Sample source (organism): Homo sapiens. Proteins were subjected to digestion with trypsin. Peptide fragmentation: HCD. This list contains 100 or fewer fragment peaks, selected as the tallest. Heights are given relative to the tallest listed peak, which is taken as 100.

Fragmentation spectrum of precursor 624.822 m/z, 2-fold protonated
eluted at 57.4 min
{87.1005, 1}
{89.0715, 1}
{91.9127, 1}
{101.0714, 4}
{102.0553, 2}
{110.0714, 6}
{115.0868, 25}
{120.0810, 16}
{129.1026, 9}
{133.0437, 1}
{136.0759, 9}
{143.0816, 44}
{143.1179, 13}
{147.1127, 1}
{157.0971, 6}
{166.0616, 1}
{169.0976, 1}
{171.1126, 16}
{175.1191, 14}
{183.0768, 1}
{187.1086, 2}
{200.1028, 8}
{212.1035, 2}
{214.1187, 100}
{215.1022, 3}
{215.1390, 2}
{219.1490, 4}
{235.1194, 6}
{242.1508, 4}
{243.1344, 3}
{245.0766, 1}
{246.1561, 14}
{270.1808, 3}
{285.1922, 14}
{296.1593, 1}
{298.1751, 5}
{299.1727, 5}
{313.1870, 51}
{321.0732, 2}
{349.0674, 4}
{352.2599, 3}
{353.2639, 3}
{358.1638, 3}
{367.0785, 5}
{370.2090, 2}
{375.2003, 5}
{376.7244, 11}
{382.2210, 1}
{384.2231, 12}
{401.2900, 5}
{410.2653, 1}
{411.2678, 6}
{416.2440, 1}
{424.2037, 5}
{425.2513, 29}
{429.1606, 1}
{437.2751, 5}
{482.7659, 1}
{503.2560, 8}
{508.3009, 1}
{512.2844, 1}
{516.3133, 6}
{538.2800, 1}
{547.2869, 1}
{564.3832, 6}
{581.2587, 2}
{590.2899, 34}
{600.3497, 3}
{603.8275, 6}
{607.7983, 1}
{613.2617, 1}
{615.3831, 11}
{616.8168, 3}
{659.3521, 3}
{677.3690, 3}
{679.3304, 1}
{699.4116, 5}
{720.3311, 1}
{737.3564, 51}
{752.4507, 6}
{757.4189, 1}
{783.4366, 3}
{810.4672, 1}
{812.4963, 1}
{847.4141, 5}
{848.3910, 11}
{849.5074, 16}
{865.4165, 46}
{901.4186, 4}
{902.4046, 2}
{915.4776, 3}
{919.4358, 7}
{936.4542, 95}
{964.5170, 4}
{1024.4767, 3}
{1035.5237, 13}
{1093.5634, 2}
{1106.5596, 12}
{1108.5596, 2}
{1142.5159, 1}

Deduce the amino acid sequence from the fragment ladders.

Precursor m/z 624.822, charge 2+, neutral mass 1247.629 Da.

y series (read from the C-terminus; start 19.018, water plus a proton):
y1 175.1191: +156.1013 = R
y2 246.1561: +71.0370 = A
y3 375.2003: +129.0442 = E
y4 503.2560: +128.0557 = Q
y5 590.2899: +87.0339 = S
y6 737.3564: +147.0665 = F
y7 865.4165: +128.0601 = Q
y8 936.4542: +71.0377 = A
y9 1035.5237: +99.0695 = V
y10 1106.5596: +71.0359 = A
Going from the last y ion to the whole peptide (MH+): 142.08 = perhaps A + A

Starting from a proton (1.007), the b series reads from the N-terminus:
b ion 143.0816: +142.0743 = perhaps A + A
b ion 214.1187: +71.0371 = A
b ion 313.1870: +99.0683 = V
b ion 384.2231: +71.0361 = A
b ion 512.2844: +128.0613 = Q
b ion 659.3521: +147.0677 = F

The steps fix <142.0743>AVAQFSQEAR, where a mass stands for residues that they leave open.

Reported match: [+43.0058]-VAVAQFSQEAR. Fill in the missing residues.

[+43.0058]-V weighs 142.074, for the gap of 142.0743.
Whole peptide: calculated 1247.626 Da, measured 1247.629.

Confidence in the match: near certain
Interpreted peaks:
b2: 214.1187
y8: 936.4542
y6: 737.3564
b3: 313.1870
y7: 865.4165
b1: 143.0816
y5: 590.2899
a1: 115.0868
imm. F: 120.0810
internal AV: 171.1126
y1: 175.1191
a3: 285.1922
y2: 246.1561
internal AV-CO: 143.1179
y9: 1035.5237
b4: 384.2231
y10: 1106.5596
y7-NH3: 848.3910
y4: 503.2560
internal AQ: 200.1028
y8-NH3: 919.4358
y3: 375.2003
y7-H2O(2+): 424.2037
internal VAQ: 299.1727
y7-H2O: 847.4141
imm. Q: 101.0714
internal AVA: 242.1508
b6: 659.3521
imm. E: 102.0553
internal AVAQ: 370.2090
b5: 512.2844
y6-NH3: 720.3311